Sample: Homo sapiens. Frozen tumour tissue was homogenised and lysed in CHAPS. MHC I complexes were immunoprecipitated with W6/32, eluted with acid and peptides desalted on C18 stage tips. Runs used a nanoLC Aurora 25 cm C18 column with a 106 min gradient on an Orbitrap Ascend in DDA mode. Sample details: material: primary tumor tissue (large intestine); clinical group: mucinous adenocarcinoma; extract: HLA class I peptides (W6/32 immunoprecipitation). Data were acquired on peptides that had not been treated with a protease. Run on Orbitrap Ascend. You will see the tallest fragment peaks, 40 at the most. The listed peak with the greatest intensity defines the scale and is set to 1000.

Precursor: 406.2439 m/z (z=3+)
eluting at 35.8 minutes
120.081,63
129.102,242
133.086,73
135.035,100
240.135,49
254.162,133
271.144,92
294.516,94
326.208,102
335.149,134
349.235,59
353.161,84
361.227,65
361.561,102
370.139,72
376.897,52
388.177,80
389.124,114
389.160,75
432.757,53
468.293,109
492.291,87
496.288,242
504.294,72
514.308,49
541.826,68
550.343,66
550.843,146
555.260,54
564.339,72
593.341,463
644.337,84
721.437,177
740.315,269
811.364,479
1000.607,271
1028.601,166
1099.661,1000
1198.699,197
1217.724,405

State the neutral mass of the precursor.
1215.710 Da, the result of (m/z minus 1.00728) times 3.

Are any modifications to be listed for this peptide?
The answer is no.

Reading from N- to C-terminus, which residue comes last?
A = alanine.

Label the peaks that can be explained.
492.29 y4+; 593.34 y5+ +T; 721.44 y6+ +K; 254.16 b2+ +RP; 496.29 b4+ +LE; 1028.60 b8+; 564.34 b9++ +V; 349.24 b3-H2O+; 240.14 b4-NH3++; 432.76 b7-NH3++; 468.29 a4+; 1000.61 a8+; 504.29 internal-TRFV; 120.08 imm F

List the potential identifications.
RPLEKTRFVA
Reliability: firm, 99%
Alternatives: none in contention

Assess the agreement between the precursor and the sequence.
Calculated m/z: 406.2435; error: +0.9 ppm.

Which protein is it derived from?
Dynein axonemal assembly factor 9 (DNAAF9, Q5TEA3), residues 981 to 990.